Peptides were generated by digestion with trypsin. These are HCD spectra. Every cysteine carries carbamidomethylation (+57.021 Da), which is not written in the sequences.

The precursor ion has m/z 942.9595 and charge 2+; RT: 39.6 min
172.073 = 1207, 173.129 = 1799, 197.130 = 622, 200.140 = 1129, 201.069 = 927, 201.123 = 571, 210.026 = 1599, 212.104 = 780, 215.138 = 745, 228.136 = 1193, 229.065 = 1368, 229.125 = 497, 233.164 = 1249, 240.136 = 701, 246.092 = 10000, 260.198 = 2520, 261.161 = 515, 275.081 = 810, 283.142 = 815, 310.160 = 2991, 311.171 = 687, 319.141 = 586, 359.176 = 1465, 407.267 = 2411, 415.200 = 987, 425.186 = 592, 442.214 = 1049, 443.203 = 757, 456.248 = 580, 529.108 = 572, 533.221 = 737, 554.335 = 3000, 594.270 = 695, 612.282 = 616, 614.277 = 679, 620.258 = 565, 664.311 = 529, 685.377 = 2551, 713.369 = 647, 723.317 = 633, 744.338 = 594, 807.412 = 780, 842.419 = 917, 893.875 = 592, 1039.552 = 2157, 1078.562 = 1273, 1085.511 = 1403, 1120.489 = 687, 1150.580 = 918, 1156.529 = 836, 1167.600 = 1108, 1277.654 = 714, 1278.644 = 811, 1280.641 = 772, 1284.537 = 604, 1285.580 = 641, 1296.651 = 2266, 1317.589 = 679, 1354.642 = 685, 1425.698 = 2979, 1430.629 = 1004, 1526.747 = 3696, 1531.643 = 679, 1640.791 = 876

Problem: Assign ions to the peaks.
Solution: 197.130 int. LT-H2O | 200.140 int. NL-CO | 215.138 int. LT | 228.136 int. NL | 229.065 b2-NH3+ | 233.164 int. FL-CO | 246.092 b2+ | 260.198 y2+ | 261.161 int. FL | 359.176 b3+ | 407.267 y3+ | 442.214 b4-H2O+ | 443.203 b4-NH3+ | 554.335 y4+ | 594.270 int. EQK[Biotin]-H2O | 612.282 int. EQK[Biotin] | 614.277 int. QK[Biotin]M | 685.377 y5+ | 1039.552 y6+ | 1150.580 y7-NH3+ | 1167.600 y7+ | 1278.644 y8-H2O+ | 1296.651 y8+ | 1425.698 y9+ | 1526.747 y10+

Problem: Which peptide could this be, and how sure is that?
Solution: MNLTEEQK[Biotin]MFFLK, probability 90%

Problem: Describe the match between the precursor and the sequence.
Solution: Calculation gives m/z 942.9565, hence an error of +3.2 ppm.

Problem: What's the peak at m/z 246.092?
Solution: The peak at m/z 246.092 is b2+: the first 2 residues (MN), charge 1+.

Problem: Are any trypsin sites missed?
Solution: None present.